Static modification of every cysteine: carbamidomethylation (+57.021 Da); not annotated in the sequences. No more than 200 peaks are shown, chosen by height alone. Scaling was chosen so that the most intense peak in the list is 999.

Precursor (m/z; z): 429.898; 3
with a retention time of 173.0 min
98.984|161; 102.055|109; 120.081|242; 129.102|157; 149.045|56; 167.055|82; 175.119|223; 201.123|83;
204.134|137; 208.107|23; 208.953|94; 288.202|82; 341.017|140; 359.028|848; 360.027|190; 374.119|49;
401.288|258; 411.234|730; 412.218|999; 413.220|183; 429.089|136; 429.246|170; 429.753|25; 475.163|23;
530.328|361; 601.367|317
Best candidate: VTDEELAELIR
How sure: high
Molecular formula: C55H94N14O21
Bond coverage: 6 of 10
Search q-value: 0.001
From protein: Pterin-4-alpha-carbinolamine dehydratase (phhB, Q88EH2)
Position in protein: 19-29
Taxon: Pseudomonas putida
Precursor neutral mass: 1286.672 Da
Peak annotations:
| m/z | ion |
|---|---|
| 102.055 | immonium E |
| 175.119 | y1 |
| 201.123 | b2 |
| 288.202 | y2 |
| 374.119 | int DEE |
| 401.288 | y3 |
| 475.163 | int TDEE |
| 530.328 | y4 |
| 601.367 | y5 |

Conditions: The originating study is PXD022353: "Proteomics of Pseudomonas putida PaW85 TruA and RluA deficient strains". Biological source: Pseudomonas putida KT2440. Conditions of this sample: strain: PaW85 (KT2440 isogenic); material: whole cells; genotype: truA deletion; medium: M9 glucose + casamino acids; time: mid-log phase. The digesting enzyme was trypsin. MS used: LTQ Orbitrap XL.